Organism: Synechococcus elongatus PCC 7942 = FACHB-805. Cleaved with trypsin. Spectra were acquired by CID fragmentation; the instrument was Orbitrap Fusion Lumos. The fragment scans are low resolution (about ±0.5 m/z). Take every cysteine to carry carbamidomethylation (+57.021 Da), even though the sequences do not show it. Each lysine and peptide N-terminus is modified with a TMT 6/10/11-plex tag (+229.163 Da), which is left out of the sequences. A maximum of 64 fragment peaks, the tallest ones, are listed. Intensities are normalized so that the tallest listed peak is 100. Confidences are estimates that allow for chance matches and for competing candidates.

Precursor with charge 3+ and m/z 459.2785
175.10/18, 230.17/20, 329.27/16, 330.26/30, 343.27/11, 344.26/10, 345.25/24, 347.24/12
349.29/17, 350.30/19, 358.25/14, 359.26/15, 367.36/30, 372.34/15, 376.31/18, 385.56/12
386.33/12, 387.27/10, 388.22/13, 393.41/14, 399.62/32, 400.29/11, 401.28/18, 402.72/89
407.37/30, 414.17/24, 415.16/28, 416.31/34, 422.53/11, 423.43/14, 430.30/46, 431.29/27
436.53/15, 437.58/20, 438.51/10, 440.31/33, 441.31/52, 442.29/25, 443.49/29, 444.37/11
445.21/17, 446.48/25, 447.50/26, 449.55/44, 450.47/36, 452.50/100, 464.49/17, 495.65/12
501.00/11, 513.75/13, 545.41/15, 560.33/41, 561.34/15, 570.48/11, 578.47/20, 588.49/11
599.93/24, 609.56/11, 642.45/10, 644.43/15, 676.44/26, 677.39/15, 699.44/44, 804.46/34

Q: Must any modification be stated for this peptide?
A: No.

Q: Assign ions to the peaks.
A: 376.31 (y1), 578.47 (y3), 358.25 (b1), 570.48 (b3), 699.44 (b4), 350.30 (b4²⁺), 399.62 (b5²⁺), 440.31 (b2-NH3), 330.26 (a1 or y4-H2O²⁺), 501.00 (b7²⁺ or y7-H2O²⁺)

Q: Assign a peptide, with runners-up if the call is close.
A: QVLEVDSK, high